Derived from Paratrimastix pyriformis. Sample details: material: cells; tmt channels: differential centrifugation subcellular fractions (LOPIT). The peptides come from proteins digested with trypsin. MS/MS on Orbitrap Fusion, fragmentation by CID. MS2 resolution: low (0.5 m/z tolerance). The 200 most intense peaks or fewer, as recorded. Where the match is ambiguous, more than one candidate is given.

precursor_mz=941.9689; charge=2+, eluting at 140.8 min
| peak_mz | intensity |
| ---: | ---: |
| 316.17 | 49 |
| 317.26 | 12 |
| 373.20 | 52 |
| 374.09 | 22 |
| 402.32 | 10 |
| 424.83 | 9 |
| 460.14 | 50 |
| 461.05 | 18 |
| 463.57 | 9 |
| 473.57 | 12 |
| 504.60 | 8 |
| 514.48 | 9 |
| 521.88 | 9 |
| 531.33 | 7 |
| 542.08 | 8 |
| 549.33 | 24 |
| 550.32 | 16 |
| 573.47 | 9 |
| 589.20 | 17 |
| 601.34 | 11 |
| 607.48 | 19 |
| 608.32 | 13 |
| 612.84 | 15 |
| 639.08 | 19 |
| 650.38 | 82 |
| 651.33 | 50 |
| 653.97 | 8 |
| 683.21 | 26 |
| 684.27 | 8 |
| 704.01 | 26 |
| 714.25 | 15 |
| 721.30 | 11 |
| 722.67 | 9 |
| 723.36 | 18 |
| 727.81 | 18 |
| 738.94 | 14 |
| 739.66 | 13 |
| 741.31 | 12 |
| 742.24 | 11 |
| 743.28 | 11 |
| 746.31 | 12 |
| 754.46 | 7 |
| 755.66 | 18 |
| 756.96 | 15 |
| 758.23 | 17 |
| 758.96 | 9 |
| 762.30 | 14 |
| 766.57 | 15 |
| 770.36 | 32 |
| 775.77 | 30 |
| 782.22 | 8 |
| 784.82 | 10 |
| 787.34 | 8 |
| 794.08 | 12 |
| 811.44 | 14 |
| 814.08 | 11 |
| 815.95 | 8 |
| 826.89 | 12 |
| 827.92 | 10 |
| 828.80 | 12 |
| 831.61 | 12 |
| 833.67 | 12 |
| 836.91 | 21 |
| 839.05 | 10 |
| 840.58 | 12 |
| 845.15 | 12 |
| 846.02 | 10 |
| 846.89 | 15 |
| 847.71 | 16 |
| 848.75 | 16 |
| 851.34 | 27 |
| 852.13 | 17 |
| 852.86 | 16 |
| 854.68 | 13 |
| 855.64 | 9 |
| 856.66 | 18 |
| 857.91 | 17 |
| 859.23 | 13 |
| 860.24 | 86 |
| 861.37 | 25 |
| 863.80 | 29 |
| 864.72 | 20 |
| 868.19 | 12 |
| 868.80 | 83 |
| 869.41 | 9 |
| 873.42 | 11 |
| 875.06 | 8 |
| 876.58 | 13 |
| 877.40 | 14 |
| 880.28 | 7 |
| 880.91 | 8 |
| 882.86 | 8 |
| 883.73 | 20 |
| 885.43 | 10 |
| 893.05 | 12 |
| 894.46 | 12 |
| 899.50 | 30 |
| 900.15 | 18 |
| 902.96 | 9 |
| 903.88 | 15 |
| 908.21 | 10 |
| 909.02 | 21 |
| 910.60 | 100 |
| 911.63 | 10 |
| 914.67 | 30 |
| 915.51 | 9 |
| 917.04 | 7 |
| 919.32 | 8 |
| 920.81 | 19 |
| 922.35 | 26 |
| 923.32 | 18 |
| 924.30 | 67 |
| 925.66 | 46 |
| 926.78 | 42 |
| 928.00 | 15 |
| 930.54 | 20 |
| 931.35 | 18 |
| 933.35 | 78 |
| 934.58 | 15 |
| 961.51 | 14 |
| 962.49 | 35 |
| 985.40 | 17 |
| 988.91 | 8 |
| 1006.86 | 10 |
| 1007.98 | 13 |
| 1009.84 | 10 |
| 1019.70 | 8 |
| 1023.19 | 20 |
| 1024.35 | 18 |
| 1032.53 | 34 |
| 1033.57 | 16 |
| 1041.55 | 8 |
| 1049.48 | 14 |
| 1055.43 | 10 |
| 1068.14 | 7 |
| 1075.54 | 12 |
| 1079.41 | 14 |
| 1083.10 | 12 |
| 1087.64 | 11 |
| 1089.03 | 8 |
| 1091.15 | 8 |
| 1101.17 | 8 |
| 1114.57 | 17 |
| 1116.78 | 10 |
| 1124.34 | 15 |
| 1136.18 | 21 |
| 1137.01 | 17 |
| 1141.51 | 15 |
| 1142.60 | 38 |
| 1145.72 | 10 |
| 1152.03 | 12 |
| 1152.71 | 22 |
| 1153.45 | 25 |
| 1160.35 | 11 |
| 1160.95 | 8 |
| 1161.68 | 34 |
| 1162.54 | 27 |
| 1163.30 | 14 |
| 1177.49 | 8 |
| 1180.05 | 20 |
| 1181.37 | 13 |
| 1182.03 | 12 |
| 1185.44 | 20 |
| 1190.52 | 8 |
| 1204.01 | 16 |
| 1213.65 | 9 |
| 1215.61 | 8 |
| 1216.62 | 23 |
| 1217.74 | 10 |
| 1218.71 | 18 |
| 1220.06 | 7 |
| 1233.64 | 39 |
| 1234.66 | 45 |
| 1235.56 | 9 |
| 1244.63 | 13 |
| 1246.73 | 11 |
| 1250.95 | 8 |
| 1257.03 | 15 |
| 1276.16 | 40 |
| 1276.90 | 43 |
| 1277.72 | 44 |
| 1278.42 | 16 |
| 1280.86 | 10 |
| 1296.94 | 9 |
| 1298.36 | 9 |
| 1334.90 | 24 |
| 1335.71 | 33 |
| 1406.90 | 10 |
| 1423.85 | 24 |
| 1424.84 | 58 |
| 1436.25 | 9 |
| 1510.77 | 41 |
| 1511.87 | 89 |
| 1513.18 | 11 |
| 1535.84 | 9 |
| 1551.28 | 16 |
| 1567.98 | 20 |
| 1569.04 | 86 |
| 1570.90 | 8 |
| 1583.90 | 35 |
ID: (tmt)-ATFTPLTAQ(deam)DFSGPAE
Match probability: 98%
Monoisotopic mass: 1881.9199 Da; Precursor error: +1.8 ppm; Explained intensity: 17%; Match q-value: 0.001; Species: Paratrimastix pyriformis; Observed mass: 1881.923 Da; Order taken from the database: A1-T2, P5-T7, D10-F11, P14-E16
Ion assignments: b4+ 650.38 | parent-H2O++ 933.35 | y4+ 373.20 | y5+ 460.14 | y3+ 316.17 | b12+ 1510.77 | y12+ 1233.64 | b8+ 1032.53 | b9+ 1161.68 | y8+ 851.34 | b9+ M+1 1162.54 | y9+ 922.35 | b11+ 1423.85 | b3+ 549.33 | y5+ M+1 461.05 | y9+ M+1 923.32 | b8+ M+1 1033.57 | b7+ 961.51 | b2+ 402.32 | y12-H2O+ 1215.61 | b3-H2O+ 531.33